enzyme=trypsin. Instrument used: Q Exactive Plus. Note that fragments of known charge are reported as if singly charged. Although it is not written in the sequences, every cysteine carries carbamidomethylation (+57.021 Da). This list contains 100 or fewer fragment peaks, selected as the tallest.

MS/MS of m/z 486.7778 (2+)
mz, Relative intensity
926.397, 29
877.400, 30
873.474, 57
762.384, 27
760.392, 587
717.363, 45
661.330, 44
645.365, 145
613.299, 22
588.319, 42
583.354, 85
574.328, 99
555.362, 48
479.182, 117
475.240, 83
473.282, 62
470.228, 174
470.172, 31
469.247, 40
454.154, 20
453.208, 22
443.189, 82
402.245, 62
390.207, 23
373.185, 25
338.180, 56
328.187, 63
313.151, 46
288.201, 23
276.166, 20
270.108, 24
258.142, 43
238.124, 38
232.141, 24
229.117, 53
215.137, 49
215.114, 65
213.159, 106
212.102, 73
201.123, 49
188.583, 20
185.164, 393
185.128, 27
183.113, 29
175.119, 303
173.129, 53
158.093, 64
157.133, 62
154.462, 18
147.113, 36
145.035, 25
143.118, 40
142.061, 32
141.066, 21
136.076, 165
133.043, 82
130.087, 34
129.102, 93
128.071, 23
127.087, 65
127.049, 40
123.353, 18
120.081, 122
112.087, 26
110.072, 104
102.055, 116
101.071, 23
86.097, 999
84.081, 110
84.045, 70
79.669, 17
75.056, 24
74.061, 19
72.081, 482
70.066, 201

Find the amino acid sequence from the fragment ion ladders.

A precursor at m/z 486.7778 with charge 2+ means a neutral mass of 971.541 Da.

Reading the y ions from the C-terminus, with water plus a proton (19.018) as the start:
y1 175.119: +156.101 = R
y2 232.141: +57.022 = G
y4 402.245: +170.104 = a gap that may be A + V, or G + L/I (this step gives no order)
y5 473.282: +71.037 = A
y6 574.328: +101.046 = T
y7 645.365: +71.037 = A
y8 760.392: +115.027 = D
y9 873.474: +113.082 = L/I
What is left from the last y ion to MH+: 99.07 = V

b ions: N-terminus first, starting mass one proton (1.007):
b2 213.159: +212.152 = a gap that may be L/I + V (this step gives no order)
b3 328.187: +115.028 = D

These singly charged ions give only part of the sequence: VLDATA[gap 170.104]GR. Any L could be I.

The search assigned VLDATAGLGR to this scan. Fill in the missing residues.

GL weighs 170.106, for the gap of 170.104.
The whole peptide comes to 971.540 Da, against 971.541 measured.

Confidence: 99%
Assignments:
| m/z | ion |
|---|---|
| 86.097 | Imm-L/I |
| 760.392 | y8 |
| 72.081 | Imm-V |
| 185.164 | a2 |
| 175.119 | y1 |
| 645.365 | y7 |
| 213.159 | b2 |
| 574.328 | y6 |
| 215.114 | y2-NH3 |
| 158.093 | y1-NH3 |
| 328.187 | b3 |
| 473.282 | y5 |
| 402.245 | y4 |
| 873.474 | y9 |
| 229.117 | internal-LD |
| 201.123 | internal-LD-CO |
| 112.087 | Imm-R-NH3 |
| 232.141 | y2 |
| 74.061 | Imm-T |